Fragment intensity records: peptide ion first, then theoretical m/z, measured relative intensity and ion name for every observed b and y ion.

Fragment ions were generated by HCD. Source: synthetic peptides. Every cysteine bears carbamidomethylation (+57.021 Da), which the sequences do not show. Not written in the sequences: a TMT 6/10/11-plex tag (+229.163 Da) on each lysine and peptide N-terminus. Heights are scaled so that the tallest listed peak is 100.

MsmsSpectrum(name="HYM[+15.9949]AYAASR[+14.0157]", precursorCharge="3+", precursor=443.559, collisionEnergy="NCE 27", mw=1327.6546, msms=[(184.12,3,"b(1)++"),(189.13,6,"y(1)"),(209.62,2,"y(4)++"),(265.65,29,"b(2)++"),(276.17,6,"y(2)"),(291.16,6,"y(5)++"),(339.17,100,"b(3)++"),(347.20,33,"y(3)"),(367.23,42,"b(1)"),(374.69,65,"b(4)++"),(400.19,3,"y(7)++"),(418.24,88,"y(4)"),(456.22,8,"b(5)++"),(481.72,4,"y(8)++"),(491.74,4,"b(6)++"),(530.29,24,"b(2)"),(581.30,44,"y(5)"),(652.34,43,"y(6)"),(677.33,5,"b(3)"),(748.36,15,"b(4)"),(799.38,3,"y(7)"),(911.43,1,"b(5)")])

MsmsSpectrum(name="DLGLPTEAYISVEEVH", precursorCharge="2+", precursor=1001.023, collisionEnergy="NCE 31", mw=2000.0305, msms=[(156.08,100,"y(1)"),(255.15,18,"y(2)"),(345.20,11,"b(1)"),(384.19,9,"y(3)"),(458.28,7,"b(2)"),(513.23,7,"y(4)"),(515.30,10,"b(3)"),(612.30,3,"y(5)"),(628.39,36,"b(4)"),(699.33,10,"y(6)"),(955.53,14,"b(7)"),(1026.57,22,"b(8)"),(1189.63,16,"b(9)"),(1302.71,18,"b(10)"),(1373.66,11,"y(12)"),(1746.90,8,"b(14)"),(1845.97,10,"b(15)")])

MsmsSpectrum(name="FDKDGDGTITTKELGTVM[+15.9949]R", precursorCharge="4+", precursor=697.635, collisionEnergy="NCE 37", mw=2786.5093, msms=[(175.12,50,"y(1)"),(377.24,9,"b(1)"),(425.27,9,"b(3)++"),(482.78,91,"b(4)++"),(492.27,32,"b(2)"),(511.29,5,"b(5)++"),(568.80,100,"b(6)++"),(597.31,9,"b(7)++"),(647.84,23,"b(8)++"),(656.37,9,"b(12)+++"),(690.89,5,"y(10)++"),(699.39,23,"b(13)+++"),(704.38,9,"b(9)++"),(737.08,9,"b(14)+++"),(756.09,9,"b(15)+++"),(789.77,9,"b(16)+++"),(826.47,5,"y(13)++")])

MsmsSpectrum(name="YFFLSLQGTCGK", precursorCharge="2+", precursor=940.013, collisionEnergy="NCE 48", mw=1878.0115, msms=[(376.28,12,"y(1)"),(393.23,100,"b(1)"),(433.30,13,"y(2)"),(540.30,56,"b(2)"),(593.33,9,"y(3)"),(687.37,31,"b(3)"),(694.38,3,"y(4)"),(751.40,6,"y(5)"),(800.45,10,"b(4)"),(887.49,6,"b(5)")])

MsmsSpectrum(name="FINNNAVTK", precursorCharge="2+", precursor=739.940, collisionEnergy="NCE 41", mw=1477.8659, msms=[(376.28,76,"y(1)"),(377.24,100,"b(1)"),(477.32,47,"y(2)"),(490.32,31,"b(2)"),(576.39,33,"y(3)"),(604.37,21,"b(3)"),(647.43,14,"y(4)"),(718.41,20,"b(4)"),(832.45,46,"b(5)"),(875.51,27,"y(6)"),(903.49,32,"b(6)"),(989.56,10,"y(7)"),(1002.56,10,"b(7)"),(1103.60,9,"b(8)")])

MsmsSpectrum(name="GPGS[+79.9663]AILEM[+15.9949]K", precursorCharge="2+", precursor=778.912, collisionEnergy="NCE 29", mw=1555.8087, msms=[(287.19,100,"b(1)"),(376.28,71,"y(1)"),(384.24,4,"b(2)"),(441.27,28,"b(3)"),(523.31,35,"y(2)"),(635.82,9,"y(9)++"),(652.35,25,"y(3)"),(765.44,40,"y(4)"),(792.39,26,"b(6)"),(878.52,16,"y(5)"),(905.47,14,"b(7)"),(949.56,34,"y(6)"),(1034.51,14,"b(8)")])

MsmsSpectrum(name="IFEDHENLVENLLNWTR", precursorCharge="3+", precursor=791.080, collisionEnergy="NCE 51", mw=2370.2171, msms=[(175.12,14,"y(1)"),(276.17,4,"y(2)"),(343.25,31,"b(1)"),(436.23,20,"b(5)++"),(462.25,3,"y(3)"),(490.32,19,"b(2)"),(500.75,8,"b(6)++"),(557.77,6,"b(7)++"),(576.29,3,"y(4)"),(619.37,20,"b(3)"),(689.37,3,"y(5)"),(734.39,100,"b(4)"),(802.46,1,"y(6)"),(871.45,3,"b(5)"),(916.50,2,"y(7)"),(1045.54,2,"y(8)")])

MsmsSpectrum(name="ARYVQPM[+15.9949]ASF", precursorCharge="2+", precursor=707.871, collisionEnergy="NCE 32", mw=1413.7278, msms=[(166.09,24,"y(1)"),(253.12,33,"y(2)"),(301.21,4,"b(1)"),(324.16,5,"y(3)"),(424.25,56,"b(5)++"),(457.31,7,"b(2)"),(471.19,2,"y(4)"),(472.78,54,"b(6)++"),(546.30,90,"b(7)++"),(568.24,29,"y(5)"),(581.82,44,"b(8)++"),(620.37,6,"b(3)"),(625.33,43,"b(9)++"),(719.44,25,"b(4)"),(847.50,100,"b(5)"),(944.55,1,"b(6)"),(1091.59,6,"b(7)"),(1114.54,2,"y(9)"),(1162.62,3,"b(8)")])

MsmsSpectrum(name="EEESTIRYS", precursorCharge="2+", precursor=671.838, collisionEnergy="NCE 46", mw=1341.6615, msms=[(269.11,11,"y(2)"),(359.21,46,"b(1)"),(425.21,15,"y(3)"),(488.26,74,"b(2)"),(537.79,12,"b(7)++"),(538.30,19,"y(4)"),(617.30,100,"b(3)"),(639.35,15,"y(5)"),(704.33,92,"b(4)"),(726.38,25,"y(6)"),(805.38,86,"b(5)"),(855.42,17,"y(7)"),(918.46,19,"b(6)"),(984.46,28,"y(8)")])

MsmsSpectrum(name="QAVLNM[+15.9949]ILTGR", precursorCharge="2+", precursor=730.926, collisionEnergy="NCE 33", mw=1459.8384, msms=[(175.12,41,"y(1)"),(232.14,19,"y(2)"),(333.19,15,"y(3)"),(358.23,100,"b(1)"),(429.27,65,"b(2)"),(446.27,11,"y(4)"),(528.33,64,"b(3)"),(559.36,13,"y(5)"),(641.42,34,"b(4)"),(706.39,4,"y(6)"),(755.46,33,"b(5)"),(820.43,5,"y(7)"),(902.50,16,"b(6)"),(933.52,9,"y(8)"),(1015.58,8,"b(7)"),(1032.59,8,"y(9)"),(1103.62,13,"y(10)"),(1128.66,5,"b(8)")])